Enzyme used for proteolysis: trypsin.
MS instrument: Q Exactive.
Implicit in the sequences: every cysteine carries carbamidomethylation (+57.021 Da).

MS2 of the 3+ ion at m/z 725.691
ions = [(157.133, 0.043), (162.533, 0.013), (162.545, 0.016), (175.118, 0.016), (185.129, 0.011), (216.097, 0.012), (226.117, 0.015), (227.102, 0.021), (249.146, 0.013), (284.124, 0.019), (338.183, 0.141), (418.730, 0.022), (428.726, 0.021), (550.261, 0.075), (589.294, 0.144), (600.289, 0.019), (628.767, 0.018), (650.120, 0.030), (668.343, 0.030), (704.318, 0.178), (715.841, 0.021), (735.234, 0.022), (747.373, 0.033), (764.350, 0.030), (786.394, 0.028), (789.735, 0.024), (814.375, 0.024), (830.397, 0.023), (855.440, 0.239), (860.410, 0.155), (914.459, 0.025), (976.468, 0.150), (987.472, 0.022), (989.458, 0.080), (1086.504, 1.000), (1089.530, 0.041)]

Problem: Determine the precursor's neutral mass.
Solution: 2174.051 Da, from (m/z − 1.00728) × 3.

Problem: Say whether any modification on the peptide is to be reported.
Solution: Yes, the peptide carries deamidation on N15.

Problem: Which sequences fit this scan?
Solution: AIGKDDFTQIPEGVN[+0.9840]GVEER [very strong, 99%]

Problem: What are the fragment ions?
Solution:
157.133,a2
175.118,y1
185.129,b2
227.102,internal PE
284.124,internal PEG
589.294,y5
600.289,b6
704.318,y6
747.373,b7
830.397,b8-H2O
860.410,y8
976.468,b9
987.472,y18-NH3²⁺
989.458,y9
1086.504,y10

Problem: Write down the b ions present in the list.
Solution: b2, b6, b7 and b9.

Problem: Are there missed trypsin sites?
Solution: 1 left uncut: after K4.

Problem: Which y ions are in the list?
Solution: y1, y5, y6, y8, y9 and y10.